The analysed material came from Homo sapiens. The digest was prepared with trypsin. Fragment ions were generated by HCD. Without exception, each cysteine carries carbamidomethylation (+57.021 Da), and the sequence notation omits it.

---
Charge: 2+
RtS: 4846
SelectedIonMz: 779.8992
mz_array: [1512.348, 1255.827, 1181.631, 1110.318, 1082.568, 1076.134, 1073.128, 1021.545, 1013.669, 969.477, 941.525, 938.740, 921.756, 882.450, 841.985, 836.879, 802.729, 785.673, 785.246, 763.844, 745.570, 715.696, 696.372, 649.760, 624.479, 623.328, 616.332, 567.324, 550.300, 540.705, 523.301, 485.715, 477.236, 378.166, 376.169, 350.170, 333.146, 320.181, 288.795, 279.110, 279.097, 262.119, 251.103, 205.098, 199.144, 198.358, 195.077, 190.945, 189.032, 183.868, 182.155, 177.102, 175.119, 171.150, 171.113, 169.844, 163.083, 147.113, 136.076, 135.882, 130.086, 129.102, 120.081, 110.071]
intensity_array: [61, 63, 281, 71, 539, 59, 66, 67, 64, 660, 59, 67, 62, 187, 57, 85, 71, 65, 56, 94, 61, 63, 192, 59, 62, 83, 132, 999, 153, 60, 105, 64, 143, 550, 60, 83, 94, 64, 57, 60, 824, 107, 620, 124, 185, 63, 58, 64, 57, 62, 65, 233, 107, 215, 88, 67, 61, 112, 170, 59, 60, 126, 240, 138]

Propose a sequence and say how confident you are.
{"N(deam)YVVLSWEPPTPR": "99%"}

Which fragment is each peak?
y5	567.324
b2	279.097
y8	969.477
a2	251.103
b3	378.166
y9	1082.568
y10	1181.631
internal-VV-CO	171.150
y6	696.372
y7	882.450
internal-VV	199.144
imm. Y	136.076
y5-NH3	550.300
b4	477.236
y1	175.119
a3	350.170

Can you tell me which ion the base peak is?
That peak, m/z 567.324, is y5: the last 5 residues (PPTPR), charge 1+.